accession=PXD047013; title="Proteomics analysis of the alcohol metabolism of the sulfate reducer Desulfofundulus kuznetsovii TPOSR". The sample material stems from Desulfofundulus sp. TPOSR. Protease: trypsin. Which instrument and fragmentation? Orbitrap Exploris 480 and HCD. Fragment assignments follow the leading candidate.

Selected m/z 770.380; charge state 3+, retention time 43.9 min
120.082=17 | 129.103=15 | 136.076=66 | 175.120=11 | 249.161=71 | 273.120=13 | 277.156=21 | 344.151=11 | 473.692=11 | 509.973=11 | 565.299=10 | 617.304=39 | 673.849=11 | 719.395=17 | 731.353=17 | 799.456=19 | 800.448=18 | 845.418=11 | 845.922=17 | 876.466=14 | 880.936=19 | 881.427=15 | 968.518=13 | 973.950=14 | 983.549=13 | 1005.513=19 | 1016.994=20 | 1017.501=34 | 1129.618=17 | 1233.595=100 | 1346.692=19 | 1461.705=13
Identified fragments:
ion	m/z
y1	175.120
y7	876.466
y8	1005.513
y10	1233.595
y10^2	617.304
y11	1346.692
y11^2	673.849
y12	1461.705
y12^2	731.353
y14^2	845.418
y15^2	880.936
y18^2	1016.994
b2	277.156
a2	249.161
int SGQ	273.120
imm. Y	136.076
y14^2+i	845.922
y18^2+i	1017.501
Possible sequences: {"YLSGQADLDLPMEEAEKLMR": "fairly confident, 90%"}
Mods: none; Formula: C99H161N25O34S2; Bonds covered: 9 of 19; Protein: Histidine kinase-like ATPase domain-containing protein (SAMN02745219_03304, A0A1M6M227); Position in protein: 176-195; Measured neutral mass: 2308.118 Da